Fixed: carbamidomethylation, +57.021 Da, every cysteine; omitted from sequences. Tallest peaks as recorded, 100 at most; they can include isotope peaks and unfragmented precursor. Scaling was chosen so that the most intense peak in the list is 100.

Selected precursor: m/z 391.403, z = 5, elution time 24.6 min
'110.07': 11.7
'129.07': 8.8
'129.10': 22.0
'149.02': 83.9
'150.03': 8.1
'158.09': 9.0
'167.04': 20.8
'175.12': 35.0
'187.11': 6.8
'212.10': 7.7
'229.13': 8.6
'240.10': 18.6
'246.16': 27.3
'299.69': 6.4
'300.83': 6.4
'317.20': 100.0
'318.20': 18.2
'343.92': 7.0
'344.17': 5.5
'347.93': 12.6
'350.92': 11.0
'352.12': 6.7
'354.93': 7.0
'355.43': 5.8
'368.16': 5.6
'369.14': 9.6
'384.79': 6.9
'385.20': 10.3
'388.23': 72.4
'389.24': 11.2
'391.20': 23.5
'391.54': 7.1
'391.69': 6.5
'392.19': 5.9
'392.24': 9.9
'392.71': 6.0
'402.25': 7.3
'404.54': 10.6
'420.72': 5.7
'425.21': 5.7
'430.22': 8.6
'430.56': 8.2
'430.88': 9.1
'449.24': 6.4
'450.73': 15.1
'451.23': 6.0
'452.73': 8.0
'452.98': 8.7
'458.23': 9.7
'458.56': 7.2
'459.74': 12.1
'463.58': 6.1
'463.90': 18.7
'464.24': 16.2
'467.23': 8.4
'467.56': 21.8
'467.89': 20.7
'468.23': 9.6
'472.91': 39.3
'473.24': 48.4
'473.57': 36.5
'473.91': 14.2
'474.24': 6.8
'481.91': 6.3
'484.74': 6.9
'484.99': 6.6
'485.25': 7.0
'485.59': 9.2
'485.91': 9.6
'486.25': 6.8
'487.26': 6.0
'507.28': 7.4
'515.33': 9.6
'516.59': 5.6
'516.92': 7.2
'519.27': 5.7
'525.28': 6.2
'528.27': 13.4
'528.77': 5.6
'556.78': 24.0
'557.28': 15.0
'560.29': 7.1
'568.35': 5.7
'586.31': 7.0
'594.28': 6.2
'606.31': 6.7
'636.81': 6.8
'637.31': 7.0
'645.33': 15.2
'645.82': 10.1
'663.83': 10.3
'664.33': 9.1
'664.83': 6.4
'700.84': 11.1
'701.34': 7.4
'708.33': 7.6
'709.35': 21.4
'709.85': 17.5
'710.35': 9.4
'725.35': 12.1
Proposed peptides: {"QQELKDVGHRDQMAAAR": "99%"}
Modifications: none | Monoisotopic mass: 1951.9646 Da | Cleavages seen: 11 of 16 | Protein: Catenin alpha-1 (CTNNA1, P35221) | Position in protein: 195-211 | Organism: Homo sapiens | Measured neutral mass: 1951.979 Da | Residues whose order the peaks leave open: Q1-L4, R10-Q12
Fragment annotation:
y1	175.12
y2	246.16
y3	317.20
y4	388.23
y5	519.27
y8^2	459.74
y9^2	528.27
y10^2	556.78
y11^2	606.31
y11^3	404.54
y12^2	663.83
y13^3	485.59
y1-NH3	158.09
y8-H2O^2	450.73
b2-NH3	240.10
b3-H2O	368.16
b3-NH3	369.14
b6-NH3	725.35
b11-NH3^2	645.33
b12-NH3^2	709.35
a2	229.13
imm. H	110.07
y3 isotope	318.20
y4 isotope	389.24
y8-H2O^2 isotope	451.23
y9^2 isotope	528.77
y10^2 isotope	557.28
b11-NH3^2 isotope	645.82
y12^2 isotope	664.33
y12^2 2nd isotope	664.83
b12-NH3^2 isotope	709.85
b12-NH3^2 2nd isotope	710.35

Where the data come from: The sample was sourced from Homo sapiens. Protease: trypsin. Peptides were fragmented with HCD.